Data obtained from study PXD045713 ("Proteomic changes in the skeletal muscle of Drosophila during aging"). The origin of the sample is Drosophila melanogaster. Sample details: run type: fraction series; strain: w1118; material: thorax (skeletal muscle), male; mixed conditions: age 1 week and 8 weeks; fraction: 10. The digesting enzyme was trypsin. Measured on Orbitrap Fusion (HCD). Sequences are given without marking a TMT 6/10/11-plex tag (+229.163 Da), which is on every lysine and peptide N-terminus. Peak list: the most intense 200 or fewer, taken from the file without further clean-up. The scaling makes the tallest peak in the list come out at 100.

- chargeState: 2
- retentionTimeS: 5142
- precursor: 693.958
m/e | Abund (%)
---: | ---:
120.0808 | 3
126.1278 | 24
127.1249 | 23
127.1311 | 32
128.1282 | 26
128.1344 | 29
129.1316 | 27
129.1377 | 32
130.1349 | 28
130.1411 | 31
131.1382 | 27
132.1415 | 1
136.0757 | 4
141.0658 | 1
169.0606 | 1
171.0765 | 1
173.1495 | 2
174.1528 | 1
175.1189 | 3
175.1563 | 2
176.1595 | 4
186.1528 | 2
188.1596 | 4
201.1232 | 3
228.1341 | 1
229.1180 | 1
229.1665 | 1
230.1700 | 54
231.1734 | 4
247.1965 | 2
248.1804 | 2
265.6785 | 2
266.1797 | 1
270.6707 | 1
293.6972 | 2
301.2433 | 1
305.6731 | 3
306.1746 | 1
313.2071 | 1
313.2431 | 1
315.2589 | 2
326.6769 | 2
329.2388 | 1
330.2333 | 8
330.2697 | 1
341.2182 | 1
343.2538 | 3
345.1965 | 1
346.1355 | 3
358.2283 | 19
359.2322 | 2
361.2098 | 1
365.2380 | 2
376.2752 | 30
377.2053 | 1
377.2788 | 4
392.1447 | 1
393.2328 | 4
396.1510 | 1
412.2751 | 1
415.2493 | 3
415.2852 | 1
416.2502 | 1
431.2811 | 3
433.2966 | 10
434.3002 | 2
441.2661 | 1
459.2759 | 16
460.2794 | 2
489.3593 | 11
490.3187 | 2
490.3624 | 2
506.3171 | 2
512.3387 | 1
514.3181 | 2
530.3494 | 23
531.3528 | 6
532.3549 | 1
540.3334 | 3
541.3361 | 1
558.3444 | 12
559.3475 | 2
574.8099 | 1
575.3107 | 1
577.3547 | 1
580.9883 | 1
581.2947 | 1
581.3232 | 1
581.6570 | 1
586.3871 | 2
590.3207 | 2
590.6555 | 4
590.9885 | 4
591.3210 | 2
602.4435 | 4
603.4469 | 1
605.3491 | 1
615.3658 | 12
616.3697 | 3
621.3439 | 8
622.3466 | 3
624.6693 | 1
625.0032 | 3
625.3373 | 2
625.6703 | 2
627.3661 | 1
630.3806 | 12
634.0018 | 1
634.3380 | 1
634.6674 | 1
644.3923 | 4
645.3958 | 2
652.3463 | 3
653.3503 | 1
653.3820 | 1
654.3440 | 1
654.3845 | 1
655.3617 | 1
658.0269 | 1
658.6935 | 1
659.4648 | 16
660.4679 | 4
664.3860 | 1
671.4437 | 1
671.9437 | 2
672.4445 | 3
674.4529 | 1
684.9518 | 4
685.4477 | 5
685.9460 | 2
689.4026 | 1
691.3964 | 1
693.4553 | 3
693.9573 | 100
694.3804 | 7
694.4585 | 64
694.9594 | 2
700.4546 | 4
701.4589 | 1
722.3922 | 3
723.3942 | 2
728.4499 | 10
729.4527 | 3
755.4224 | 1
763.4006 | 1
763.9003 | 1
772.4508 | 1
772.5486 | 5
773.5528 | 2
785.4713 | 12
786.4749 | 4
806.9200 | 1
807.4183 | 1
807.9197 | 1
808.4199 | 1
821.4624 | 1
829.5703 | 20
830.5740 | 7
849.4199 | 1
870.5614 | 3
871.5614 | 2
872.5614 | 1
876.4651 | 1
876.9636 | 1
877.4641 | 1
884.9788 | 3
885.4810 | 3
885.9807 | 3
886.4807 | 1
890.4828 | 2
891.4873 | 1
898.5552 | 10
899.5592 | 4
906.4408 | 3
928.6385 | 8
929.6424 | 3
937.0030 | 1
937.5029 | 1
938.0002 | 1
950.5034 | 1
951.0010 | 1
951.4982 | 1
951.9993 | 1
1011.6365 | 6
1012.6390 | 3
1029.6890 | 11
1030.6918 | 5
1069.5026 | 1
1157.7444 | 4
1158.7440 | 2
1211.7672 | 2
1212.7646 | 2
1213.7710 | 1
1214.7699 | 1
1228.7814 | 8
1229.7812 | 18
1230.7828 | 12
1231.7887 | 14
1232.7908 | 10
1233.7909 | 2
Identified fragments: 376.28 [y1]; 489.36 [y2]; 602.44 [y3]; 659.46 [y4]; 330.23 [y4++]; 772.55 [y5]; 829.57 [y6]; 415.29 [y6++]; 928.64 [y7]; 1029.69 [y8]; 358.23 [b1]; 459.28 [b2]; 558.34 [b3]; 615.37 [b4]; 728.45 [b5]; 785.47 [b6]; 898.56 [b7]; 1011.64 [b8]; 441.27 [b2-H2O]; 540.33 [b3-H2O]; 431.28 [a2]; 530.35 [a3]; 700.45 [a5]; 870.56 [a7]; 684.95 [prec-H2O++]; 685.45 [prec-NH3++]; 693.96 [prec++]; 201.12 [int. TV]; 228.13 [int. GLG]; 341.22 [int. GLGL]; 230.17 [intact tag]; 126.13 [reporter ion]; 127.12 [reporter ion]; 127.13 [reporter ion]; 128.13 [reporter ion]; 128.13 [reporter ion]; 129.13 [reporter ion]; 129.14 [reporter ion]; 130.13 [reporter ion]; 130.14 [reporter ion]; 131.14 [reporter ion]; 132.14 [reporter ion isotope]; 231.17 [intact tag isotope]; 359.23 [b1 isotope]; 377.28 [y1 isotope]; 460.28 [b2 isotope]; 490.36 [y2 isotope]; 531.35 [a3 isotope]; 532.35 [a3 2nd isotope]; 541.34 [b3-H2O isotope]; 559.35 [b3 isotope]; 603.45 [y3 isotope]; 616.37 [b4 isotope]; 660.47 [y4 isotope]; 685.95 [prec-NH3++ isotope]; 694.46 [prec++ isotope]; 694.96 [prec++ 2nd isotope]; 701.46 [a5 isotope]; 729.45 [b5 isotope]; 773.55 [y5 isotope]; 786.47 [b6 isotope]; 830.57 [y6 isotope]; 871.56 [a7 isotope]; 872.56 [a7 2nd isotope]; 899.56 [b7 isotope]; 929.64 [y7 isotope]; 1012.64 [b8 isotope]; 1030.69 [y8 isotope]
Proposed sequence: QTVGLGLLK
Probability correct: 99%
Competing matches: none
Modifications: only the fixed ones
Molecular formula: C58[13C]8H117N13[15N]2O16
Intensity explained: 73%
Bonds covered: 8 of 8
Species: Drosophila melanogaster